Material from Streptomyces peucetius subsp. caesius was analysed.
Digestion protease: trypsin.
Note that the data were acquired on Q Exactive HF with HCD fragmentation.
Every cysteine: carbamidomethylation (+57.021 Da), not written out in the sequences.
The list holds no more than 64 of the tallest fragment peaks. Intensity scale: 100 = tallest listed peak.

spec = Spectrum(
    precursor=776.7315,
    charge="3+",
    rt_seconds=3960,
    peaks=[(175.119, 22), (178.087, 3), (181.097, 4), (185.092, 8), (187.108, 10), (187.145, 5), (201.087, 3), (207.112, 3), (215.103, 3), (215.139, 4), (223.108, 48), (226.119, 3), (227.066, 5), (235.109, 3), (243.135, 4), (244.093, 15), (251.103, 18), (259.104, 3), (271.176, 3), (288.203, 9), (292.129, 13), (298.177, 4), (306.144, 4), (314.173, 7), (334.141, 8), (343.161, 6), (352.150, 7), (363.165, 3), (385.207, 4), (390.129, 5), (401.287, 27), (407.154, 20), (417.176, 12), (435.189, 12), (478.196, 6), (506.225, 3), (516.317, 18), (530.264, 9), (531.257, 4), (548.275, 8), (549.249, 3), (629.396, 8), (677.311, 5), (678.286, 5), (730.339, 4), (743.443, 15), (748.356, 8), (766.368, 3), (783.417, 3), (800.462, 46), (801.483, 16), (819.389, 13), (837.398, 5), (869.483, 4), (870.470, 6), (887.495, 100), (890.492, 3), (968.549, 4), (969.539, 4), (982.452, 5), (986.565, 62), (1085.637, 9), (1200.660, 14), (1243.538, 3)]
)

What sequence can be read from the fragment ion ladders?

With a charge of 3+, the precursor at m/z 776.7315 amounts to 2327.173 Da as a neutral molecule.

The y ladder begins at 19.018 (water plus a proton) and is read from the C-terminus:
y1 175.119: +156.101 = R
y2 288.203: +113.084 = L/I
y3 401.287: +113.084 = L/I
y4 516.317: +115.030 = D
y5 629.396: +113.079 = L/I
y6 743.443: +114.047 = N
y7 800.462: +57.019 = G
y8 887.495: +87.033 = S
y9 986.565: +99.070 = V
y10 1085.637: +99.072 = V
y11 1200.660: +115.023 = D
From the last y ion to the whole peptide (MH+): 1127.52 = an unassigned stretch

The b series is read from the N-terminus and starts from a proton (1.007):
b2 251.103: +250.096 = a gap, perhaps S + Y
b3 352.150: +101.047 = T
b 766.368: +414.218 = an unassigned stretch
b 837.398: +71.030 = A
b 1243.538: +406.140 = an unassigned stretch

b 837.398 plus y 1200.660 differs from the neutral mass plus two protons by 291.13 = a gap, perhaps Q + Y

Sequence with mass gaps: <250.096>T<414.218>A<291.13>DVVSGNLDLLR. Read L as L or I.

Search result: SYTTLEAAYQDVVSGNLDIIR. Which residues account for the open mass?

250.096: SY, 250.095 by calculation
414.218: TLEA, 414.211 by calculation
291.13: YQ, 291.122 by calculation
Whole peptide: calculated 2327.165 Da, measured 2327.173.

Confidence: firm
Interpreted peaks: 175.119 -> y1, 288.203 -> y2, 401.287 -> y3, 516.317 -> y4, 629.396 -> y5, 743.443 -> y6, 800.462 -> y7, 887.495 -> y8, 986.565 -> y9, 1085.637 -> y10, 1200.660 -> y11, 251.103 -> b2, 352.150 -> b3, 766.368 -> b7, 837.398 -> b8, 1243.538 -> b11, 271.176 -> y2-NH3, 869.483 -> y8-H2O, 870.470 -> y8-NH3, 968.549 -> y9-H2O, 969.539 -> y9-NH3, 334.141 -> b3-H2O, 435.189 -> b4-H2O, 548.275 -> b5-H2O, 677.311 -> b6-H2O, 748.356 -> b7-H2O, 819.389 -> b8-H2O, 982.452 -> b9-H2O, 223.108 -> a2, 187.108 -> int(VS), 187.145 -> int(TL-CO), 201.087 -> int(EA), 207.112 -> int(AY-CO), 215.103 -> int(DV), 215.139 -> int(TL), 235.109 -> int(AY), 243.135 -> int(LE), 244.093 -> int(QD), 259.104 -> int(SGN), 292.129 -> int(YQ), 306.144 -> int(AAY), 314.173 -> int(LEA), 343.161 -> int(QDV), 363.165 -> int(AYQ), 385.207 -> int(LEAA), 407.154 -> int(YQD), 478.196 -> int(AYQD), 506.225 -> int(YQDV)